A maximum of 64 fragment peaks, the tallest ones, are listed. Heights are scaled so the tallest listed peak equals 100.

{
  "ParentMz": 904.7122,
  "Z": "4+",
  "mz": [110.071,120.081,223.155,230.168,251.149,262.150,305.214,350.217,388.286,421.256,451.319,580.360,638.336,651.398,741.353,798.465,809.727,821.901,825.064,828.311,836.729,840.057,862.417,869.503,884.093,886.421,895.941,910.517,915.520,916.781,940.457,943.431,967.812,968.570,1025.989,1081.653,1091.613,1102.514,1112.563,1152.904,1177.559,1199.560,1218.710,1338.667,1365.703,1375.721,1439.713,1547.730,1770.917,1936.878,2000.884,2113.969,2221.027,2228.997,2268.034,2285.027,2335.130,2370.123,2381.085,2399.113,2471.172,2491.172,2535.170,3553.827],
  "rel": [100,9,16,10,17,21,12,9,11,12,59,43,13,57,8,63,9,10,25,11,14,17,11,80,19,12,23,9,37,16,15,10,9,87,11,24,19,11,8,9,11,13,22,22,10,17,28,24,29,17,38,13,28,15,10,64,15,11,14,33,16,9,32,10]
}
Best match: [+304.2071]-LRPEDM[+15.9949]FETW[+15.9949]EDDLNGIHIVAFAEK[+304.2071]
Confidence: more likely than not
Marked peaks: 110.071 [imm. H], 968.570 [y6], 869.503 [y5], 2285.027 [b16], 798.465 [y4], 451.319 [y1], 651.398 [y3], 580.360 [y2], 2000.884 [b13], 915.520 [b5], 2535.170 [b18], 2221.027 [b16-CH4SO], 1439.713 [b9], 1081.653 [y7], 1218.710 [y8], 1338.667 [b8], 1936.878 [b13-CH4SO], 251.149 [int(IH)], 1375.721 [b9-CH4SO], 2471.172 [b18-CH4SO], 223.155 [int(IH-CO)], 2381.085 [b17-NH3], 2113.969 [b14], 1199.560 [b17++], 305.214 [whole tag], 421.256 [int(GIHI)], 943.431 [b12++], 350.217 [int(HIV)], 120.081 [imm. F]

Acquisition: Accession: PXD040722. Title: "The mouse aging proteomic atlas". Organism(s): Mus musculus. Enzyme: trypsin. Run on Orbitrap Fusion Lumos.